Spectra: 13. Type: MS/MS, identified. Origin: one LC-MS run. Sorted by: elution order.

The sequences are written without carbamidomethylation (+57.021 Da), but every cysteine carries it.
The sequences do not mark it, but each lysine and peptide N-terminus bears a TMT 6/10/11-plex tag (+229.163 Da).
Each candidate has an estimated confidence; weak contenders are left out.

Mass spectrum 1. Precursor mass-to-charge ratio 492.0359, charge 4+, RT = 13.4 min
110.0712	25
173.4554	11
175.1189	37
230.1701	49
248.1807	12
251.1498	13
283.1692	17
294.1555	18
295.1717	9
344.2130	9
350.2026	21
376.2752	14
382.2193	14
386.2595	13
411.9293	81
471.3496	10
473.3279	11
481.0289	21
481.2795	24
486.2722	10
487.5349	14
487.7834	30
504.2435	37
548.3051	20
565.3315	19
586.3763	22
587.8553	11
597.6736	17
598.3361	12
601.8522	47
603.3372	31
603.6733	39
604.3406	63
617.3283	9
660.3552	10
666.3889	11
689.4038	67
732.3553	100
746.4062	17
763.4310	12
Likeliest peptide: NCIDLKPTPHRR
ID confidence: 99%
Assignments: immonium H 110.0712, y1 175.1189, cleaved tag 230.1701, y4(2+) 283.1692, b1 344.2130, y6(2+) 382.2193, y8(3+) 411.9293, int. LK 471.3496, precursor-H2O(4+) 487.5349, precursor-NH3(4+) 487.7834, b2 504.2435, y4-NH3 548.3051, y4 565.3315, int. DLK 586.3763, b11(3+) 597.6736, b6(2+) 601.8522, b3 617.3283, b4 732.3553, y6-NH3 746.4062, y6 763.4310

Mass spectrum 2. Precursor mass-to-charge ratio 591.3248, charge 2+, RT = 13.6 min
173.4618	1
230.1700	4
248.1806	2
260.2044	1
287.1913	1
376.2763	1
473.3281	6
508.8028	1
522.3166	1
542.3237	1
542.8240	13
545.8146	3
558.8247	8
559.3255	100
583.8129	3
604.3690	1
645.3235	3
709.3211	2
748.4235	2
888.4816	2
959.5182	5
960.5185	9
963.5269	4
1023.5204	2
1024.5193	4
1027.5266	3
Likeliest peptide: GM(ox)GSMPK
ID confidence: 90%
Assignments: cleaved tag 230.1700, b1 287.1913, y1 376.2763, y2 473.3281, precursor-CH4SO(2+) 559.3255, y3 604.3690, b5-CH4SO 645.3235, b5 709.3211, y5 748.4235

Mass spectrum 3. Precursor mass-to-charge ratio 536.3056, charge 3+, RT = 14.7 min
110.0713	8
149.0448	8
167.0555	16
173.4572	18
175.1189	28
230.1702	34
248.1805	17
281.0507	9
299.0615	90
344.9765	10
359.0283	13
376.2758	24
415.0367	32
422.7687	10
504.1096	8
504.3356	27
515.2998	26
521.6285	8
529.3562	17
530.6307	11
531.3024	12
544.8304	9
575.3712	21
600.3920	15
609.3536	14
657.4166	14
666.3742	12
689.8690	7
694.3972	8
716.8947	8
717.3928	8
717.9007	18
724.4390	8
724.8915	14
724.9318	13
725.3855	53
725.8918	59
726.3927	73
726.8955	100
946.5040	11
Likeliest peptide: QKELMENTR
ID confidence: 90%
Assignments: y1 175.1189, cleaved tag 230.1702, b3(2+) 422.7687, precursor-NH3(3+) 530.6307, b5(2+) 544.8304, b6(2+) 609.3536, b7(2+) 666.3742, b8(2+) 716.8947, b8(2+) iso1 717.3928

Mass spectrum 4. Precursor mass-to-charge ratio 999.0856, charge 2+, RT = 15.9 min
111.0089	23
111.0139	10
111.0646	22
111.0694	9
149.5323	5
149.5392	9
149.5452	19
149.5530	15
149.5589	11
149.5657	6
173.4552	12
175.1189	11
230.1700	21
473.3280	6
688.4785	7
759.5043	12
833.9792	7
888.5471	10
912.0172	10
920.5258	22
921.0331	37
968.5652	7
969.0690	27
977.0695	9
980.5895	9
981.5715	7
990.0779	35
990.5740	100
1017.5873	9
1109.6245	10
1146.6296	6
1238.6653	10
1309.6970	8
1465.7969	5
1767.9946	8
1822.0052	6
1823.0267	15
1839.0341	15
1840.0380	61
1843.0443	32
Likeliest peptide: TKYEEEINKR
ID confidence: 99%
Assignments: y1 175.1189, cleaved tag 230.1700, b2 688.4785, y4 759.5043, y9(2+) 833.9792, y5 888.5471, b4 980.5895, precursor-H2O(2+) 990.0779, precursor-NH3(2+) 990.5740, y6 1017.5873, b5 1109.6245, y7 1146.6296, b6 1238.6653, y8 1309.6970, b8 1465.7969

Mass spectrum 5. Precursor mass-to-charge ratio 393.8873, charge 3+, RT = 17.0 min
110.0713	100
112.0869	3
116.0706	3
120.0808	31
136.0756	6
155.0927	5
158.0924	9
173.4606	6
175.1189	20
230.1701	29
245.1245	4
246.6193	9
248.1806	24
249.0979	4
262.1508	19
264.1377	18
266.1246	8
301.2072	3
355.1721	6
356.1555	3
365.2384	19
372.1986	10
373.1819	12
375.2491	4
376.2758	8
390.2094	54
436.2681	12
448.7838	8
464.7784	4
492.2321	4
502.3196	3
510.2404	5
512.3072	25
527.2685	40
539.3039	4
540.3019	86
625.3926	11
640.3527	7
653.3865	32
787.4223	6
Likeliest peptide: YFLHQSR
ID confidence: 99%
Assignments: immonium H 110.0713, immonium R-NH3 112.0869, immonium F 120.0808, immonium Y 136.0756, y1-NH3 158.0924, y1 175.1189, cleaved tag 230.1701, y2-NH3 245.1245, y2 262.1508, y4(2+) 264.1377, int. HQ 266.1246, a1 365.2384, y3-H2O 372.1986, y3-NH3 373.1819, y3 390.2094, y4-NH3 510.2404, a2 512.3072, y4 527.2685, b2 540.3019, a3 625.3926, y5 640.3527, b3 653.3865, y6 787.4223

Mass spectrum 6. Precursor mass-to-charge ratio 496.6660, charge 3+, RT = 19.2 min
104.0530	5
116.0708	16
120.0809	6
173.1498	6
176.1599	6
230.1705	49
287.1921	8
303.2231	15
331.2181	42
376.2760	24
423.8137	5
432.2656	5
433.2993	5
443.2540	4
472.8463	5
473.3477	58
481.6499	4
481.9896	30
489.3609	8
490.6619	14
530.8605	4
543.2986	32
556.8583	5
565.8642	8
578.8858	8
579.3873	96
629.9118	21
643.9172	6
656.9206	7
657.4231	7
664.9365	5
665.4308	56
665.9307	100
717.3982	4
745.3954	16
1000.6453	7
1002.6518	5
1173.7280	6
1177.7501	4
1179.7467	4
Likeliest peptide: TPDVLKK
ID confidence: 95%
Assignments: cleaved tag 230.1705, a1 303.2231, b1 331.2181, y1 376.2760, y3(2+) 423.8137, y4(2+) 473.3477, precursor-H2O(3+) 490.6619, y5(2+) 530.8605, b3 543.2986, b6(2+) 556.8583, y6(2+) 579.3873

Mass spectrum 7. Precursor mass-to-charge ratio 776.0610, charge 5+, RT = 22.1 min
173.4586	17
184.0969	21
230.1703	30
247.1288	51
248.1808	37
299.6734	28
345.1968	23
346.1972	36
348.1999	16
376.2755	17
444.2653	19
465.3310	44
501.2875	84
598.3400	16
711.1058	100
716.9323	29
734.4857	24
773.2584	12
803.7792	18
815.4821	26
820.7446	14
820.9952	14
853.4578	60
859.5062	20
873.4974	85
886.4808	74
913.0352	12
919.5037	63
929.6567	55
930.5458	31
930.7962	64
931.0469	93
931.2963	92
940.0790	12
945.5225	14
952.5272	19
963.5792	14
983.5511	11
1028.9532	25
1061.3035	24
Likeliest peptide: DVGPPPPVSKPSEPRPSPEPQISIPVKK
ID confidence: 90%
Assignments: cleaved tag 230.1703, b1 345.1968, y1 376.2755, b2 444.2653, y4(2+) 465.3310, b3 501.2875, b4 598.3400, y15(3+) 711.1058, b10(2+) 716.9323, y9(2+) 734.4857, b19(3+) 803.7792, y18(3+) 815.4821, b13(2+) 873.4974, y4 929.6567, b23(3+) 945.5225, y20(3+) 963.5792, y22(3+) 1028.9532, y23(3+) 1061.3035

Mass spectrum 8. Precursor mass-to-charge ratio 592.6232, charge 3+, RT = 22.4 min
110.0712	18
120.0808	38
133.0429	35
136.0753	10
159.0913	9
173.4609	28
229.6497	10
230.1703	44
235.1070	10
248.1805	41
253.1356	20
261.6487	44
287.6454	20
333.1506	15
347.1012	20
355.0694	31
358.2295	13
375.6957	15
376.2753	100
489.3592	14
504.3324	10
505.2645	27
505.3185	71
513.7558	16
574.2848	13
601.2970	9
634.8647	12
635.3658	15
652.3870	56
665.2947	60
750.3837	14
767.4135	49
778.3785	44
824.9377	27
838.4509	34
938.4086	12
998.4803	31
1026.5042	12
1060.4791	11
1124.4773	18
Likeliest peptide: QM(ox)CICADFEK
ID confidence: 99%
Assignments: immonium F 120.0808, immonium C(cam) 133.0429, cleaved tag 230.1703, int. CAD 347.1012, b1 358.2295, y4-NH3(2+) 375.6957, y1 376.2753, b2 505.2645, y2 505.3185, b3-CH4SO 601.2970, y3-NH3 635.3658, y3 652.3870, b3 665.2947, y4-NH3 750.3837, y4 767.4135, b4 778.3785, y5 838.4509, b5 938.4086, y6 998.4803, b7-CH4SO 1060.4791, b7 1124.4773

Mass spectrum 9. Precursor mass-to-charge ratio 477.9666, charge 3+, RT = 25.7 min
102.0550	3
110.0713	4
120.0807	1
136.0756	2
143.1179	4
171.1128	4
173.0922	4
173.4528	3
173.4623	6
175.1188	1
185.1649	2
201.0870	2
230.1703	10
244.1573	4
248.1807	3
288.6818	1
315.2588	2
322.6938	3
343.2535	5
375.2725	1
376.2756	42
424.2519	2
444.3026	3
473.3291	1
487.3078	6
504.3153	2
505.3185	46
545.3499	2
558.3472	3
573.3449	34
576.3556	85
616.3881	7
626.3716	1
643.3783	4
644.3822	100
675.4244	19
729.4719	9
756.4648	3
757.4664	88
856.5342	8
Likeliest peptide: LTEALVAEK
ID confidence: 99%
Assignments: immonium E 102.0550, int. VA-CO 143.1179, int. VA 171.1128, int. EA-CO 173.0922, int. EA 201.0870, cleaved tag 230.1703, y2-H2O(2+) 244.1573, y3(2+) 288.6818, a1 315.2588, b1 343.2535, y1 376.2756, b2 444.3026, y2-H2O 487.3078, y2 505.3185, a3 545.3499, y3-H2O 558.3472, b3 573.3449, y3 576.3556, a4 616.3881, b4-H2O 626.3716, b4 644.3822, y4 675.4244, a5 729.4719, b5 757.4664, b6 856.5342

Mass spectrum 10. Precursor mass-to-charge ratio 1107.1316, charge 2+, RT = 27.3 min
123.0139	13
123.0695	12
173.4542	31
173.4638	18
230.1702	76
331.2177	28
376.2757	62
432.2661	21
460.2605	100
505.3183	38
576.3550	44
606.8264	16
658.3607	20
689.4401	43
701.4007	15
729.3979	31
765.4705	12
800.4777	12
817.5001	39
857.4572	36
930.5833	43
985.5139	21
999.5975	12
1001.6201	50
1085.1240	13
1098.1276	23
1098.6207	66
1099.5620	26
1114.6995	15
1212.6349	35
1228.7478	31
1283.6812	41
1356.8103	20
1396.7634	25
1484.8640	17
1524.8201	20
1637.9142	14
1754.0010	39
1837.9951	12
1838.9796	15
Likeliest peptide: TEPTAQQNLALQLAEK
ID confidence: 99%
Assignments: cleaved tag 230.1702, b1 331.2177, y1 376.2757, a2 432.2661, b2 460.2605, y2 505.3183, y3 576.3550, b4 658.3607, y4 689.4401, a5 701.4007, b5 729.3979, y5-NH3 800.4777, y5 817.5001, b6 857.4572, y6 930.5833, b7 985.5139, y7 1001.6201, precursor-H2O(2+) 1098.1276, precursor-NH3(2+) 1098.6207, b8 1099.5620, y8 1114.6995, b9 1212.6349, y9 1228.7478, b10 1283.6812, y10 1356.8103, b11 1396.7634, y11 1484.8640, b12 1524.8201, b13 1637.9142, y14 1754.0010, b15 1837.9951

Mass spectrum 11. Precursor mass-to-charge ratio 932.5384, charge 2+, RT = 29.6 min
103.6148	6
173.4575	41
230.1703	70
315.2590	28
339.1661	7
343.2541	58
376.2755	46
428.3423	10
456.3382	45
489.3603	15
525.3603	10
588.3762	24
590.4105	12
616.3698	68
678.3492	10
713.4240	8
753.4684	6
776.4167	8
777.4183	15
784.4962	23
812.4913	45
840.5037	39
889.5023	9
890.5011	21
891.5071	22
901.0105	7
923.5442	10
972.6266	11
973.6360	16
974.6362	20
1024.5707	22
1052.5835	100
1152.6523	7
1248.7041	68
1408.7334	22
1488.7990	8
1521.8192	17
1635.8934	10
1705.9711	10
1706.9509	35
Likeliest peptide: LLCPVPDSYTLK
ID confidence: 99%
Assignments: cleaved tag 230.1703, a1 315.2590, b1 343.2541, y1 376.2755, a2 428.3423, b2 456.3382, y2 489.3603, a3 588.3762, y3 590.4105, b3 616.3698, b4 713.4240, y4 753.4684, a5 784.4962, b5 812.4913, y5 840.5037, b7 1024.5707, y7 1052.5835, y9 1248.7041, y10 1408.7334, b11 1488.7990, y11 1521.8192

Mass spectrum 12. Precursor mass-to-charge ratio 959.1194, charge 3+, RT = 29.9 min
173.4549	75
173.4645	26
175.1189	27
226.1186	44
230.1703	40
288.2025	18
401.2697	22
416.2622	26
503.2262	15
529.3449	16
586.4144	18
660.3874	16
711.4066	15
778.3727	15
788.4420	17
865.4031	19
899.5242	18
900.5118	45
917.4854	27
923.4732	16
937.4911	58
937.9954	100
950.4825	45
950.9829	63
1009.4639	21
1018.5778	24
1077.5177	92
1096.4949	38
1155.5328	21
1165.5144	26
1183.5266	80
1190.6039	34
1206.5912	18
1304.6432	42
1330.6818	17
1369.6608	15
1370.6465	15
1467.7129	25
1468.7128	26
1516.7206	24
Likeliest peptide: WTCTSSGSSPQYNICEQMIQIR
ID confidence: 99%
Assignments: y1 175.1189, int. PQ 226.1186, cleaved tag 230.1703, y2 288.2025, y3 416.2622, int. PQYN 503.2262, y4 529.3449, y5 660.3874, b4 778.3727, y6 788.4420, b5 865.4031, y7 917.4854, b7 1009.4639, y8 1077.5177, b8 1096.4949, a9 1155.5328, b9-H2O 1165.5144, b9 1183.5266, y9 1190.6039, y10 1304.6432, y11 1467.7129, y11 iso1 1468.7128

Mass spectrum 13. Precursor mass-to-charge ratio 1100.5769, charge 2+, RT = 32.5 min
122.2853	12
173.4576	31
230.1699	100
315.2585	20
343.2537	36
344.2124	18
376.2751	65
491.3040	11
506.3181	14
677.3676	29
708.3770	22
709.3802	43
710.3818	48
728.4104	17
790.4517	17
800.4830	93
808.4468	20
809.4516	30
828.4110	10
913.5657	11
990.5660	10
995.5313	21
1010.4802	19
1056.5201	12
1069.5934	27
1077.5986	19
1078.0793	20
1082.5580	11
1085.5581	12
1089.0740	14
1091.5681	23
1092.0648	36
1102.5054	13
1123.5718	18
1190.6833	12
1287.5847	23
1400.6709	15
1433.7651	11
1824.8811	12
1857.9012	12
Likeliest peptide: IYCTGGELSSLLGEDK
ID confidence: 90%
Assignments: cleaved tag 230.1699, a1 315.2585, b1 343.2537, y1 376.2751, y2 491.3040, b2 506.3181, y4 677.3676, y12-H2O(2+) 708.3770, y5 790.4517, y7 990.5660, b7 1010.4802, y8 1077.5986, precursor-H2O(2+) 1091.5681, precursor-NH3(2+) 1092.0648, b8 1123.5718, y9 1190.6833, y12 1433.7651, b15 1824.8811, y15 1857.9012

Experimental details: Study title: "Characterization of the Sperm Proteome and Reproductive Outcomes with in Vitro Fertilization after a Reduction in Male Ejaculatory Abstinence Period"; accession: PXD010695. The sample material stems from Homo sapiens. The sample: material: sperm from semen; clinical group: normal. Proteolytic enzyme: trypsin. For these measurements the instrument was Orbitrap Fusion and fragmentation was done by HCD.